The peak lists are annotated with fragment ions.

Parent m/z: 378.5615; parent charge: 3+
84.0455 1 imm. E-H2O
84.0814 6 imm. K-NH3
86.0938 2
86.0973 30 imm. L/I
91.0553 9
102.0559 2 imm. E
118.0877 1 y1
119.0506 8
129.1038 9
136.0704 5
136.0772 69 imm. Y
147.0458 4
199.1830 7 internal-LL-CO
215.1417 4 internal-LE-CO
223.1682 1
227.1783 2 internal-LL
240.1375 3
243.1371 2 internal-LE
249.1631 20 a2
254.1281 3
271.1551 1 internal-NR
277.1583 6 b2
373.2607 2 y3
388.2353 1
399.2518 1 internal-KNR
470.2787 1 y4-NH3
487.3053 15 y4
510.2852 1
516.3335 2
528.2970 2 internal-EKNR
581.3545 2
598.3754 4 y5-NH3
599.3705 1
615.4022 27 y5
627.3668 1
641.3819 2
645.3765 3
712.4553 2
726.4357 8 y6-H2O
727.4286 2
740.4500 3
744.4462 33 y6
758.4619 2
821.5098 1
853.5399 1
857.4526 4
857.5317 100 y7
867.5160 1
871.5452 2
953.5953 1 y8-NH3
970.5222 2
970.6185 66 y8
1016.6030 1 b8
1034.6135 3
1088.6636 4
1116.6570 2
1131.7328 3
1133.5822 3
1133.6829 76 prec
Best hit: YLLEKNRVV
Estimated confidence: 99%
Share of listed intensity explained: 84%
Backbone bonds with an ion: 7 of 8
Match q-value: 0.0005
From protein: Unconventional myosin-X (MYO10, Q9HD67)
Neutral mass: 1132.663 Da
Order not fixed by the main ion series: R7-V8

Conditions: Species: Homo sapiens. The peptides went into the measurement without being digested by a protease. Spectra from Orbitrap Fusion.